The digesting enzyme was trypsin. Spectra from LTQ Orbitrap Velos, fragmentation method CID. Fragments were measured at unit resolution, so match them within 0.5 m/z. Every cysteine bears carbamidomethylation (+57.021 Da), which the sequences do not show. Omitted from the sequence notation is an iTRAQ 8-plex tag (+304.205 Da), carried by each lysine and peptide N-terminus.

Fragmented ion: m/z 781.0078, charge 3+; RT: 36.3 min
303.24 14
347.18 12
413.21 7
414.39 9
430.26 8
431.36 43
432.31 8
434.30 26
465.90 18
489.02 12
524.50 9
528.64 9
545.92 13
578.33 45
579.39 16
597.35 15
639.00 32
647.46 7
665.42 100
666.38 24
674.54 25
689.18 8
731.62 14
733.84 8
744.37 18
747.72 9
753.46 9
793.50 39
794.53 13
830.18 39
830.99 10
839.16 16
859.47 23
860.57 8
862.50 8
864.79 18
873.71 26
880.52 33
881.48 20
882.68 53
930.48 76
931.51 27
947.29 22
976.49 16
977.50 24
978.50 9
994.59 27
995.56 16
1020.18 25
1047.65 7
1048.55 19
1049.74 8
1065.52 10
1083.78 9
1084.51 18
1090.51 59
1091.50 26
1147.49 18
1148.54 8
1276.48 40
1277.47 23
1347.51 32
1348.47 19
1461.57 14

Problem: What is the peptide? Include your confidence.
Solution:
* EYM[+15.9949]DACGEANSQSFQQR - high, 99%

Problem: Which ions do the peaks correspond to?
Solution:
303.24 y2
431.36 y3
578.33 y4
665.42 y5
793.50 y6
880.52 y7
994.59 y8
1065.52 y9
434.30 b1
597.35 b2
744.37 b3
859.47 b4
930.48 b5
1090.51 b6
545.92 b6++
1147.49 b7
1276.48 b8
639.00 b8++
1347.51 b9
674.54 b9++
1461.57 b10
731.62 b10++
839.16 b12++
882.68 b13++
1020.18 b15++
413.21 y3-H2O
647.46 y5-H2O
862.50 y7-H2O
976.49 y8-H2O
977.50 y8-NH3
1047.65 y9-H2O
1048.55 y9-NH3
524.50 y9-H2O++
830.18 b12-H2O++
432.31 y3 13C
666.38 y5 13C
794.53 y6 13C
860.57 b4 13C
881.48 y7 13C
931.51 b5 13C
978.50 y8-NH3 13C
995.56 y8 13C
1049.74 y9-NH3 13C
1091.50 b6 13C
1148.54 b7 13C
1277.47 b8 13C
1348.47 b9 13C

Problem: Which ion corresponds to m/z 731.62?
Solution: The ion observed at m/z 731.62 is b10++. It represents the first 10 residues (EYMDACGEAN), charge 2+.